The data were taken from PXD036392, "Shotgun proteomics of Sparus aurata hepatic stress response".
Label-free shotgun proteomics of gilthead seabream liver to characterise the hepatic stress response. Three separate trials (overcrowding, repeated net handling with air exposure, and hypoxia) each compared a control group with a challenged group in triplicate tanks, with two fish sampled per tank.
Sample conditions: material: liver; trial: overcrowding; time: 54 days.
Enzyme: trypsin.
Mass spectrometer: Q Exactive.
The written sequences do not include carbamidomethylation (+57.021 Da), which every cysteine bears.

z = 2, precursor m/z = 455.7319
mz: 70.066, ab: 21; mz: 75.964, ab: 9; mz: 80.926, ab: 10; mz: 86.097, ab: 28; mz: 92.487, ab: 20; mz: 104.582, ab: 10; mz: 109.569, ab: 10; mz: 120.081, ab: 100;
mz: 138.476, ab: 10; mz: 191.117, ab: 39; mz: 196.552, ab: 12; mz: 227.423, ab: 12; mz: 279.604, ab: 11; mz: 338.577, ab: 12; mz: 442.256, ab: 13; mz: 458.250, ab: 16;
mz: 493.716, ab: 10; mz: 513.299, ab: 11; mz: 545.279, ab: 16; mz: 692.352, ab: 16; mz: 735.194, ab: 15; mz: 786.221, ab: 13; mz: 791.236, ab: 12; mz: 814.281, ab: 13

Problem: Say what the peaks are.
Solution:
  458.250 y3
  545.279 y4
  692.352 y5
  191.117 a2
  70.066 immonium P
  120.081 immonium F

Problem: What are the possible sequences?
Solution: AFFSPWR
Conf.: secure
Other contenders: none

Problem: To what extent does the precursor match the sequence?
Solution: theoretical_mz=455.7321; error=-0.5 ppm.

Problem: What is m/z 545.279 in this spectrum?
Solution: Assignment for m/z 545.279: y4, i.e. the last 4 residues (SPWR), charge 1+.

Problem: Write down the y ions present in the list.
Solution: y3, y4 and y5.

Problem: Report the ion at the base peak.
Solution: The peak at m/z 120.081 is the ion immonium F, which here means the immonium ion of phenylalanine.